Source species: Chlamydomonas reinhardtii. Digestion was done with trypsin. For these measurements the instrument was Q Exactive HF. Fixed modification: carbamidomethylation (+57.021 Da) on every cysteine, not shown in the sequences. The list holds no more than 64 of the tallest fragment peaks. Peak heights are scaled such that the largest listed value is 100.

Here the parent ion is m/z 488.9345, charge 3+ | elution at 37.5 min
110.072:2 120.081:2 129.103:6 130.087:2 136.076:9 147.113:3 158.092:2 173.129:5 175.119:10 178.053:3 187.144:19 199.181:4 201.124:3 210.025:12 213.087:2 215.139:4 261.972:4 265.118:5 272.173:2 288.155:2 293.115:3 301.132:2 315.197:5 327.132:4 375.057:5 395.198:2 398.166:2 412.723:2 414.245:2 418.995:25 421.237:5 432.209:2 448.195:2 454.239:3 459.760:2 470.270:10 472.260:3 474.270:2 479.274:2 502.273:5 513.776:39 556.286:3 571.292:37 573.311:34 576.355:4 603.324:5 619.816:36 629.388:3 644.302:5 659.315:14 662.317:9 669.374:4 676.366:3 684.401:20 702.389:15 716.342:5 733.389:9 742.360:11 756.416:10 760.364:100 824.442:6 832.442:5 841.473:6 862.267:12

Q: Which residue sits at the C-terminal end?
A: R, that is, arginine.

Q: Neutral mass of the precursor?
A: It comes to 1463.782 Da, via (m/z − 1.00728) × 3.

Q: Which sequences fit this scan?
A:
- LLPDNAPDAQRVR [very strong]

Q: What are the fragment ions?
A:
| m/z | ion |
|---|---|
| 175.119 | y1 |
| 629.388 | y5 |
| 315.197 | y5^2 |
| 841.473 | y7 |
| 421.237 | y7^2 |
| 513.776 | y9^2 |
| 571.292 | y10^2 |
| 619.816 | y11^2 |
| 676.366 | y12^2 |
| 158.092 | y1-NH3 |
| 824.442 | y7-NH3 |
| 412.723 | y7-NH3^2 |
| 199.181 | a2 |
| 327.132 | int(PDN) |
| 398.166 | int(PDNA) |

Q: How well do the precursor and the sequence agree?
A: A theoretical m/z of 488.9354 puts the error at -1.9 ppm.

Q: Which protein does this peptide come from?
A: Peptidase M48 domain-containing protein (CHLRE_06g306650v5, A0A2K3DRD8), residues 268 to 280.

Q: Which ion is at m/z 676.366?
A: m/z 676.366: y12^2, the last 12 residues (LPDNAPDAQRVR), charge 2+.